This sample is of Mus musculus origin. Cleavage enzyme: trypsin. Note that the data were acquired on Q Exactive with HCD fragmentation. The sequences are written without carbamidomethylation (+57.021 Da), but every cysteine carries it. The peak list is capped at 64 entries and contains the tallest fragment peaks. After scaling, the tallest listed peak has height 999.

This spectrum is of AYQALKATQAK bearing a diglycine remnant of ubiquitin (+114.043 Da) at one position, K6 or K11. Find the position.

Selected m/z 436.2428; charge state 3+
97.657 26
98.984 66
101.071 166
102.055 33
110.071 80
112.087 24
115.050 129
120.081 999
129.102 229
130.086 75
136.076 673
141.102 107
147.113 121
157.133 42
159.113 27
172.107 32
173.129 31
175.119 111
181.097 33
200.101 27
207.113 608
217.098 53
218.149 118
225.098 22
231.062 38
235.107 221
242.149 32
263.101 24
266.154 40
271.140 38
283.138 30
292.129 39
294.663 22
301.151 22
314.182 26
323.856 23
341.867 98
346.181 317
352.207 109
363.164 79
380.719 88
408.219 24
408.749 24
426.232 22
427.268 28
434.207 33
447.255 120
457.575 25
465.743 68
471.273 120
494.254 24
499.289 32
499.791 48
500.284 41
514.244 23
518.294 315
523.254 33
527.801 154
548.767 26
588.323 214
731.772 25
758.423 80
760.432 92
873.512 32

Fits K6, not K11: y1 at 147.113, y4 at 447.255 and y5 at 518.294. The modification sits at K6, so the peptide is AYQALK(+114.04)ATQAK.

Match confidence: 0.99
Marked peaks:
136.076	imm(Y)
207.113	a2
518.294	y5
129.102	y1-H2O
235.107	b2
101.071	imm(Q)
527.801	y9-H2O^2+
147.113	y1
447.255	y4
218.149	y2
760.432	y6
380.719	y6^2+
363.164	b3
130.086	y1-NH3
217.098	b2-H2O
500.284	y5-H2O
292.129	int YQ
434.207	b4
172.107	int QA-CO
873.512	y7
283.138	int ATQ-H2O
427.268	int ALK(+114.04)
200.101	int QA
314.182	int K(+114.04)A
301.151	int ATQ